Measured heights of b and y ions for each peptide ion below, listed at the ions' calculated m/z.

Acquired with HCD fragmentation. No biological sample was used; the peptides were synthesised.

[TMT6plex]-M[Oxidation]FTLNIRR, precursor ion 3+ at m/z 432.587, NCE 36
<peaks>
1. 166.114 : 2 <y2(2+)>
2. 175.119 : 100 <y1>
3. 222.656 : 9 <y3(2+)>
4. 279.677 : 9 <y4(2+)>
5. 331.220 : 7 <y2>
6. 336.219 : 51 <y5(2+)>
7. 377.206 : 16 <b1>
8. 386.743 : 9 <y6(2+)>
9. 444.304 : 6 <y3>
10. 460.277 : 86 <y7(2+)>
11. 558.347 : 13 <y4>
12. 561.321 : 77 <b7(2+)>
13. 625.322 : 8 <b3>
14. 671.431 : 5 <y5>
15. 738.406 : 3 <b4>
16. 772.479 : 5 <y6>
17. 852.449 : 1 <b5>
18. 919.547 : 7 <y7>
</peaks>

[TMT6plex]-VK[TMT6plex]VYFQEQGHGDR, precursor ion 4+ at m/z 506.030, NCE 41
<peaks>
1. 175.119 : 33 <y1>
2. 242.617 : 17 <y4(2+)>
3. 271.128 : 4 <y5(2+)>
4. 290.146 : 3 <y2>
5. 329.239 : 6 <b1>
6. 343.752 : 29 <b2(2+)>
7. 347.167 : 34 <y3>
8. 393.286 : 67 <b3(2+)>
9. 474.818 : 100 <b4(2+)>
10. 484.226 : 15 <y4>
11. 541.248 : 32 <y5>
12. 548.352 : 37 <b5(2+)>
13. 612.381 : 25 <b6(2+)>
14. 669.306 : 11 <y6>
15. 676.903 : 10 <b7(2+)>
16. 686.497 : 2 <b2>
17. 740.932 : 2 <b8(2+)>
18. 785.565 : 3 <b3>
19. 798.349 : 8 <y7>
20. 926.407 : 2 <y8>
21. 948.628 : 3 <b4>
22. 1073.476 : 1 <y9>
23. 1095.697 : 2 <b5>
</peaks>

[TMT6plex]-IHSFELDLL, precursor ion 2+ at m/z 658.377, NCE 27
<peaks>
1. 245.186 : 4 <y2>
2. 343.254 : 2 <b1>
3. 422.232 : 12 <b5(2+)>
4. 478.774 : 7 <b6(2+)>
5. 480.313 : 2 <b2>
6. 536.287 : 100 <b7(2+)>
7. 567.345 : 1 <b3>
8. 592.829 : 20 <b8(2+)>
9. 602.340 : 1 <y5>
10. 714.414 : 2 <b4>
11. 843.456 : 4 <b5>
12. 956.540 : 2 <b6>
13. 1071.567 : 7 <b7>
</peaks>

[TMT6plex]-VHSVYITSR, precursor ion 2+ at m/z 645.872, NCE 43
<peaks>
1. 175.119 : 100 <y1>
2. 262.151 : 17 <y2>
3. 326.703 : 29 <b4(2+)>
4. 329.239 : 87 <b1>
5. 363.199 : 18 <y3>
6. 408.234 : 10 <b5(2+)>
7. 466.298 : 47 <b2>
8. 476.283 : 16 <y4>
9. 553.330 : 68 <b3>
10. 639.346 : 23 <y5>
11. 652.398 : 60 <b4>
12. 738.414 : 19 <y6>
13. 815.461 : 45 <b5>
14. 825.446 : 54 <y7>
15. 962.505 : 55 <y8>
</peaks>

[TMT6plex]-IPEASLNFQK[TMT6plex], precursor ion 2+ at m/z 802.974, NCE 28
<peaks>
1. 343.254 : 100 <b1>
2. 376.276 : 9 <y1>
3. 504.334 : 7 <y2>
4. 569.350 : 6 <b3>
5. 631.851 : 17 <y9(2+)>
6. 640.387 : 3 <b4>
7. 651.403 : 6 <y3>
8. 727.419 : 2 <b5>
9. 765.446 : 8 <y4>
10. 840.503 : 3 <b6>
11. 878.530 : 3 <y5>
12. 954.546 : 2 <b7>
13. 965.562 : 5 <y6>
14. 1036.599 : 5 <y7>
15. 1229.673 : 2 <b9>
16. 1262.694 : 66 <y9>
</peaks>

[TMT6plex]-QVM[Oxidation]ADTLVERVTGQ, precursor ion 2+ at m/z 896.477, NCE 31
<peaks>
1. 147.076 : 12 <y1>
2. 305.146 : 6 <y3>
3. 358.229 : 100 <b1>
4. 457.297 : 47 <b2>
5. 560.315 : 24 <y5>
6. 604.333 : 12 <b3>
7. 675.370 : 6 <b4>
8. 689.358 : 12 <y6>
9. 694.874 : 12 <b10(2+)>
10. 744.408 : 6 <b11(2+)>
11. 788.426 : 12 <y7>
12. 790.397 : 41 <b5>
13. 823.443 : 18 <b13(2+)>
14. 891.444 : 6 <b6>
15. 901.510 : 12 <y8>
16. 1002.558 : 76 <y9>
17. 1117.585 : 12 <y10>
18. 1188.622 : 18 <y11>
19. 1335.657 : 6 <y12>
20. 1434.726 : 12 <y13>
</peaks>

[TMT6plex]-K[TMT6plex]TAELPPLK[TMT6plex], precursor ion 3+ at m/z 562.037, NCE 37
<peaks>
1. 293.710 : 18 <y3(2+)>
2. 294.218 : 7 <b1(2+)>
3. 342.236 : 47 <y4(2+)>
4. 344.742 : 5 <b2(2+)>
5. 376.276 : 19 <y1>
6. 380.260 : 11 <b3(2+)>
7. 444.781 : 100 <b4(2+)>
8. 489.360 : 10 <y2>
9. 501.323 : 49 <b5(2+)>
10. 549.342 : 1 <y8(2+)>
11. 549.850 : 14 <b6(2+)>
12. 586.413 : 44 <y3>
13. 587.428 : 13 <b1>
14. 654.918 : 1 <b8(2+)>
15. 683.465 : 44 <y4>
16. 688.476 : 1 <b2>
17. 759.513 : 2 <b3>
18. 796.549 : 3 <y5>
19. 888.555 : 15 <b4>
20. 1001.640 : 10 <b5>
21. 1097.677 : 1 <y8>
</peaks>

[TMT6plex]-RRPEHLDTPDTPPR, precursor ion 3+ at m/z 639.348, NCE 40
<peaks>
1. 175.119 : 50 <y1>
2. 272.172 : 7 <y2>
3. 369.224 : 18 <y3>
4. 384.738 : 10 <b4(2+)>
5. 453.267 : 6 <b5(2+)>
6. 470.272 : 100 <y4>
7. 509.809 : 5 <b6(2+)>
8. 567.323 : 57 <b7(2+)>
9. 682.352 : 13 <y6>
10. 723.886 : 30 <b10(2+)>
11. 783.400 : 21 <y7>
12. 871.463 : 6 <b13(2+)>
13. 898.427 : 8 <y8>
14. 1011.511 : 5 <y9>
</peaks>

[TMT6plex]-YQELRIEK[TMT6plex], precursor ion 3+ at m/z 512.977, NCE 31
<peaks>
1. 444.297 : 100 <y5(2+)>
2. 460.264 : 8 <b5(2+)>
3. 505.318 : 8 <y2>
4. 618.402 : 8 <y3>
5. 650.335 : 46 <b3>
</peaks>

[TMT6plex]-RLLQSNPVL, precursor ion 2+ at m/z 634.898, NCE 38
<peaks>
1. 132.102 : 1 <y1>
2. 231.170 : 3 <y2>
3. 328.223 : 9 <y3>
4. 370.753 : 3 <b4(2+)>
5. 386.271 : 3 <b1>
6. 414.269 : 8 <b5(2+)>
7. 471.290 : 100 <b6(2+)>
8. 499.355 : 1 <b2>
9. 519.817 : 72 <b7(2+)>
10. 569.351 : 18 <b8(2+)>
11. 612.439 : 2 <b3>
12. 740.498 : 3 <b4>
13. 827.530 : 4 <b5>
14. 941.573 : 36 <b6>
</peaks>

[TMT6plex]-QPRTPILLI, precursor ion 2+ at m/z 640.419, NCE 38
<peaks>
1. 132.102 : 7 <y1>
2. 245.186 : 27 <y2>
3. 356.719 : 8 <b4(2+)>
4. 358.229 : 42 <b1>
5. 405.245 : 4 <b5(2+)>
6. 461.787 : 44 <b6(2+)>
7. 518.329 : 100 <b7(2+)>
8. 568.407 : 2 <y5>
9. 574.871 : 62 <b8(2+)>
10. 611.383 : 3 <b3>
11. 712.430 : 2 <b4>
12. 922.608 : 35 <y8>
13. 1035.651 : 18 <b7>
14. 1148.735 : 3 <b8>
</peaks>

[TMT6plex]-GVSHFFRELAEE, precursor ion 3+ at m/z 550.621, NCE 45
<peaks>
1. 148.060 : 42 <y1>
2. 287.192 : 34 <b1>
3. 305.679 : 35 <b4(2+)>
4. 379.213 : 19 <b5(2+)>
5. 386.260 : 60 <b2>
6. 452.748 : 5 <b6(2+)>
7. 473.292 : 100 <b3>
8. 530.798 : 29 <b7(2+)>
9. 595.319 : 31 <b8(2+)>
10. 610.351 : 34 <b4>
11. 651.861 : 13 <b9(2+)>
12. 687.380 : 3 <b10(2+)>
13. 746.368 : 7 <y6>
14. 757.419 : 6 <b5>
15. 893.436 : 11 <y7>
16. 904.488 : 3 <b6>
17. 1040.505 : 6 <y8>
18. 1189.632 : 3 <b8>
</peaks>